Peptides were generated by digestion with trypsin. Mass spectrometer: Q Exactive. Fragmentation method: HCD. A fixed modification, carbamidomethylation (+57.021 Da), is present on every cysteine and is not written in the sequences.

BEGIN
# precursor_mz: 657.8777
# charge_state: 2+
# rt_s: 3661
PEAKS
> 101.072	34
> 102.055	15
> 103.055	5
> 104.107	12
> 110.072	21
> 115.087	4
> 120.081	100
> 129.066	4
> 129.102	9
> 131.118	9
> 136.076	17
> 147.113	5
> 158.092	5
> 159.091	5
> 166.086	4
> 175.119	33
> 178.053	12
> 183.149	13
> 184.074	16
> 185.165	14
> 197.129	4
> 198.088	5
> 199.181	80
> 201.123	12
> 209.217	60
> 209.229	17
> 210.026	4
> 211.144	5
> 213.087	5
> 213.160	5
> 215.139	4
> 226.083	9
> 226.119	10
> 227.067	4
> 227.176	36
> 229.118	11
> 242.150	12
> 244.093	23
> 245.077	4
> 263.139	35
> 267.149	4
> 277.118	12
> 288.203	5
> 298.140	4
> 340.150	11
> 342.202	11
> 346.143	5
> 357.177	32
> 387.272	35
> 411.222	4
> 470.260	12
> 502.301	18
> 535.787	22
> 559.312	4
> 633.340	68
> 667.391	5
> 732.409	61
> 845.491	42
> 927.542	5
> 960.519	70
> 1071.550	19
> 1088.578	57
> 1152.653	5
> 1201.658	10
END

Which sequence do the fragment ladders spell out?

The precursor m/z of 657.8777 at charge 2+ translates to a neutral mass of 1313.741 Da.

y ladder as read from the C-terminus, with water plus a proton (19.018) as the base:
y1 175.119: +156.101 = R
y2 288.203: +113.084 = L/I
y3 387.272: +99.069 = V
y4 502.301: +115.029 = D
y5 633.340: +131.039 = M
y6 732.409: +99.069 = V
y7 845.491: +113.082 = L/I
y8 960.519: +115.028 = D
y9 1088.578: +128.059 = Q
y10 1201.658: +113.080 = L/I
Delta mass, final y ion to intact peptide (MH+): 113.09 = L/I

b ladder, read from the N-terminal end, beginning with a proton (1.007):
b2 227.176: +226.169 = a mass that would fit L/I + L/I
b4 470.260: +243.084 = a mass that would fit D + Q, or E + N, or G + W

Calculated mass 1313.738 Da; matched peptide ILQDLVMDVLR. Note that the steps do not separate L from I.

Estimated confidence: firm
What each peak is: 101.072 (Q immonium), 158.092 (y1-17), 175.119 (y1), 185.165 (LV-28 internal), 199.181 (a2), 201.123 (DL-28 internal), 213.160 (LV internal), 227.176 (b2), 229.118 (DL internal), 242.150 (LQ internal), 244.093 (QD internal), 288.203 (y2), 346.143 (VMD internal), 357.177 (LQD internal), 387.272 (y3), 470.260 (b4), 502.301 (y4), 535.787 (y9-18^2+), 633.340 (y5), 732.409 (y6), 845.491 (y7), 960.519 (y8), 1071.550 (y9-17), 1088.578 (y9), 1201.658 (y10)